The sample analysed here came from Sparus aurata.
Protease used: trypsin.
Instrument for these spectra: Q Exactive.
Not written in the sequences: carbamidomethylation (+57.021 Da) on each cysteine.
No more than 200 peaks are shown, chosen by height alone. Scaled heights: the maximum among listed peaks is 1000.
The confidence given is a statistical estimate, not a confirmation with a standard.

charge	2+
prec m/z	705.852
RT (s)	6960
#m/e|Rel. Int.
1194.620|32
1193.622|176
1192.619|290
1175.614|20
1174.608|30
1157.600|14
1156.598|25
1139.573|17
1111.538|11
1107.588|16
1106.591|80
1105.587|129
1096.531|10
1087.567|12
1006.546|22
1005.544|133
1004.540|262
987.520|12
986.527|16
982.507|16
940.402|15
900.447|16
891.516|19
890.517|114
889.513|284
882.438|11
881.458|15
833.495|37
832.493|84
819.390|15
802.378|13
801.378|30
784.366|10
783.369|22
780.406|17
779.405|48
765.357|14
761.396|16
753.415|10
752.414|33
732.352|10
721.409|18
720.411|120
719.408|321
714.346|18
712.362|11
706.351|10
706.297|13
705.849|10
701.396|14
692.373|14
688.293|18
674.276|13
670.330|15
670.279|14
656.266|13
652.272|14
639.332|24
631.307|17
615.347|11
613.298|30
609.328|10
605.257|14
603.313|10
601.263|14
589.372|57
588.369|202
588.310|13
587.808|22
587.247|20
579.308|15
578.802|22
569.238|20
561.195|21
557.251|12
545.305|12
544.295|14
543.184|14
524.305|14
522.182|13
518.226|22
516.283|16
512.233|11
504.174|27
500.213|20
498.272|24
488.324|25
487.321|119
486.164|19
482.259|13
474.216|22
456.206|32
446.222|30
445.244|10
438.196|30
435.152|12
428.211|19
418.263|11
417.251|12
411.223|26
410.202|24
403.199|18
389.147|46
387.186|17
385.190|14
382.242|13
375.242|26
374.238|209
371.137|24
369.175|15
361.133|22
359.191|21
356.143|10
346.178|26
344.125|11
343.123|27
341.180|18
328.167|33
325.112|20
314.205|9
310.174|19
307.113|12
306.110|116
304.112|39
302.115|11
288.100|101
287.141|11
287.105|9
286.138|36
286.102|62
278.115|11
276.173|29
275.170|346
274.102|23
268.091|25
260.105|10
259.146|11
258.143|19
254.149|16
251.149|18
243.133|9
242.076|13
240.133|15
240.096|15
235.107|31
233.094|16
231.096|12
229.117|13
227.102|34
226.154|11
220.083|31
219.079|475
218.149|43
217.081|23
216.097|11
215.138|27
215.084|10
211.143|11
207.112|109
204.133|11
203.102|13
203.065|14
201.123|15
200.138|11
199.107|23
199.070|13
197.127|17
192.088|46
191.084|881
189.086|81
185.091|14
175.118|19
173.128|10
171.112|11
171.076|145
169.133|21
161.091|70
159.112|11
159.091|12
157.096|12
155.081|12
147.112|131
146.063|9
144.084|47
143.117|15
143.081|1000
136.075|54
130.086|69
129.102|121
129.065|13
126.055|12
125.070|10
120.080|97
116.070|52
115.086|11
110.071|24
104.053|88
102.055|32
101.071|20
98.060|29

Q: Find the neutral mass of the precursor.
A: In daltons, 1409.689, from (m/z − 1.00728) × 2.

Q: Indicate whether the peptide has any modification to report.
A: No modification to report.

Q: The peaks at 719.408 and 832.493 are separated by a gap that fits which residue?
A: They sit 113.085 apart, and that matches leucine or isoleucine (L/I) (residue mass 113.084).

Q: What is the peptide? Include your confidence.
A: SMSTDGLMTLVGAK (99%)

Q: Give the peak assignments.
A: 101.071: internal GA-CO, 104.053: immonium M, 129.065: internal GA, 129.102: y1-H2O+, 130.086: y1-NH3+, 143.117: internal GL-CO, 147.112: y1+, 157.096: internal VG, 161.091: internal ST-CO, 171.076: internal ST-H2O, 171.112: internal GL, 189.086: internal ST, 191.084: a2+, 192.088: a2+ isotope, 197.127: internal TL-H2O, 199.070: internal TD-H2O, 200.138: y2-H2O+, 201.123: y2-NH3+, 215.084: internal MT-H2O, 215.138: internal TL, 217.081: internal TD, 218.149: y2+, 219.079: b2+, 220.083: b2+ isotope, 233.094: internal MT, 258.143: y3-NH3+, 274.102: internal TDG, 275.170: y3+, 276.173: y3+ isotope, 278.115: a3+, 286.102: internal STD-H2O, 286.138: internal DGL, 287.105: internal STD-H2O isotope, 287.141: internal DGL isotope, 288.100: b3-H2O+, 304.112: internal STD, 306.110: b3+, 307.113: b3+ isotope, 314.205: internal TLV, 328.167: internal LMT-H2O, 346.178: internal LMT, 361.133: internal STDG, 374.238: y4+, 375.242: y4+ isotope, 387.186: internal TDGL, 389.147: b4-H2O+, 403.199: internal GLMT, 435.152: internal MSTD, 445.244: internal MTLV, 487.321: y5+, 488.324: y5+ isotope, 504.174: b5-H2O+, 522.182: b5+, 544.295: y11-H2O++, 561.195: b6-H2O+, 587.808: y12-H2O++, 588.310: y12-H2O++ isotope, 588.369: y6+, 589.372: y6+ isotope, 674.276: b7-H2O+, 701.396: y7-H2O+, 705.849: parent++, 706.351: parent++ isotope, 719.408: y7+, 720.411: y7+ isotope, 721.409: y7+ 2nd isotope, 832.493: y8+, 833.495: y8+ isotope, 889.513: y9+, 890.517: y9+ isotope, 891.516: y9+ 2nd isotope, 986.527: y10-H2O+, 1004.540: y10+, 1005.544: y10+ isotope, 1006.546: y10+ 2nd isotope, 1087.567: y11-H2O+, 1105.587: y11+, 1106.591: y11+ isotope, 1107.588: y11+ 2nd isotope, 1174.608: y12-H2O+, 1175.614: y12-H2O+ isotope, 1192.619: y12+, 1193.622: y12+ isotope, 1194.620: y12+ 2nd isotope

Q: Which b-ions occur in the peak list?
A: b2, b3 and b5.

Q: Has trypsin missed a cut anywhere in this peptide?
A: There are none.